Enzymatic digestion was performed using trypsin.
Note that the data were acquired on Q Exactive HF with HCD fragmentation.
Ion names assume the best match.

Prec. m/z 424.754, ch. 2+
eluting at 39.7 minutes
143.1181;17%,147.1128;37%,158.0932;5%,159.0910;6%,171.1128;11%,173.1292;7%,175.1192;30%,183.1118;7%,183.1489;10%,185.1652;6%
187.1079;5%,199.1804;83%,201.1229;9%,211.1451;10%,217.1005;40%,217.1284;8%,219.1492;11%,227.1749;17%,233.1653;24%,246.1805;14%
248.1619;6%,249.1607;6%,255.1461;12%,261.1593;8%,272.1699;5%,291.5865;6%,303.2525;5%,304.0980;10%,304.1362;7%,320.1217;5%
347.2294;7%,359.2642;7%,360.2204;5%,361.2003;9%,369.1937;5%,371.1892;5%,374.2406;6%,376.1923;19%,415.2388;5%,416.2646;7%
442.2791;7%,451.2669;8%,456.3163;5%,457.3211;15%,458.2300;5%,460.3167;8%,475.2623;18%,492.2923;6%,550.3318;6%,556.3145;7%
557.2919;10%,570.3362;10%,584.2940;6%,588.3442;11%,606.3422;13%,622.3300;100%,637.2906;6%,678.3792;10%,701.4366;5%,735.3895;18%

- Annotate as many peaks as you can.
  175.12 = y1 +R, 376.19 = y3 +SN, 475.26 = y4 +V, 622.33 = y5 +F, 227.17 = b2 +LI, 374.24 = b3 +F, 158.09 = y1-NH3, 458.23 = y4-NH3, 199.18 = a2

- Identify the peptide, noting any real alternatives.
    LIFVSNR (85%)

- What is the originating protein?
  Signal transducer and activator of transcription (STAT2, E1B8Z4), residues 695 to 701.

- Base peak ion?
  The ion y5 gives the peak at m/z 622.3300; it corresponds to the last 5 residues (FVSNR), charge 1+.

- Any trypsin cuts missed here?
  No missed sites.